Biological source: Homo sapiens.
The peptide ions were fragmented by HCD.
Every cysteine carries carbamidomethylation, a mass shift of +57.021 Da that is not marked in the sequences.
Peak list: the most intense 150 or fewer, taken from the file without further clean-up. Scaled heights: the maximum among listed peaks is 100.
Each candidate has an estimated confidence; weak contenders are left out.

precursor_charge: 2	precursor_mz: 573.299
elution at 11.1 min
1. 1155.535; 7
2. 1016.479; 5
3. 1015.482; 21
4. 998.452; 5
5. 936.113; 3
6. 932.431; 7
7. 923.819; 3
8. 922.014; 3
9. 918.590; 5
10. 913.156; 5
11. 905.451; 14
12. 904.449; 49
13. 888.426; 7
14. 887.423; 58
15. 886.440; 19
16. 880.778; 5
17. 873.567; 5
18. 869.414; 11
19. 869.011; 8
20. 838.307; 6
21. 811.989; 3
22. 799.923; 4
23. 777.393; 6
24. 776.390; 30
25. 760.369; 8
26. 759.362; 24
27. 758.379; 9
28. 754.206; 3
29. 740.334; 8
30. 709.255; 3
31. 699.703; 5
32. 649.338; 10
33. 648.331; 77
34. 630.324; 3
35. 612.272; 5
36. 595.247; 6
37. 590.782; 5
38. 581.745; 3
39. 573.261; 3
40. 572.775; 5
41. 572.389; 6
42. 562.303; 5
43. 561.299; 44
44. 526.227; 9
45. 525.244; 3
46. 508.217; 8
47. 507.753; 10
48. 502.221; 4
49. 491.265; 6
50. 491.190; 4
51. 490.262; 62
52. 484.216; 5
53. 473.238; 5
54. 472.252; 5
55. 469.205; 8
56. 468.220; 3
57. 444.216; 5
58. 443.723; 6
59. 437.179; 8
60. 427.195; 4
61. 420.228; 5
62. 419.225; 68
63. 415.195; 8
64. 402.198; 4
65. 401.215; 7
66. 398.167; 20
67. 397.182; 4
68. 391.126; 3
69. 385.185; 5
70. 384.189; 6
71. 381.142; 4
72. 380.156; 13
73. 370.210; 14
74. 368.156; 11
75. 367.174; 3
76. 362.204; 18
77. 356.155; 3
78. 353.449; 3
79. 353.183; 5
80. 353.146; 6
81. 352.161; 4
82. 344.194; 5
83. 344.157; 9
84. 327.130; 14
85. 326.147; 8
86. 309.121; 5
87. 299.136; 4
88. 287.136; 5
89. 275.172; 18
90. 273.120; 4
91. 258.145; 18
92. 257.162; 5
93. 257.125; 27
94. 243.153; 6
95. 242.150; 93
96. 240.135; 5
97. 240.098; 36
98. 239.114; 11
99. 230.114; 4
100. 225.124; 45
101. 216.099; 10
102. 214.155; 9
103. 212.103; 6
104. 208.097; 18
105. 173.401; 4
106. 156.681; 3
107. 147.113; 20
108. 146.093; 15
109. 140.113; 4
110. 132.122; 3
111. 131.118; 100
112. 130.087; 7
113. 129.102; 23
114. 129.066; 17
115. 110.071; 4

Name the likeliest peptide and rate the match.
LQQQSAAGSQK
ID confidence: secure, 99%

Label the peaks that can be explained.
internal AG 129.07
y1-H2O 129.10
y1-NH3 130.09
y1 147.11
internal SAA-H2O 212.10
a2 214.16
internal QS 216.10
b2-NH3 225.12
internal SAA 230.11
b2 242.15
b2 isotope 243.15
internal QQ 257.13
y2-H2O 257.16
y2-NH3 258.15
internal GSQ 273.12
y2 275.17
internal QSA 287.14
internal QQS-H2O 326.15
internal QQS 344.16
y3-H2O 344.19
b3-NH3 353.18
y3 362.20
b3 370.21
internal QQQ 385.19
y4-H2O 401.22
y4-NH3 402.20
internal QQSA 415.20
y4 419.23
y4 isotope 420.23
y9-H2O++ 443.72
y9-NH3++ 444.22
y5-H2O 472.25
y5-NH3 473.24
y5 490.26
y5 isotope 491.27
y10-H2O++ 507.75
y6 561.30
y6 isotope 562.30
y7-H2O 630.32
y7 648.33
y7 isotope 649.34
y8-H2O 758.38
y8-NH3 759.36
y8-NH3 isotope 760.37
y8 776.39
y8 isotope 777.39
y9-H2O 886.44
y9-NH3 887.42
y9-NH3 isotope 888.43
y9 904.45
y9 isotope 905.45
y10-NH3 1015.48
y10-NH3 isotope 1016.48

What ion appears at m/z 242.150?
The ion observed at m/z 242.150 is b2. It represents the first 2 residues (LQ), charge 1+.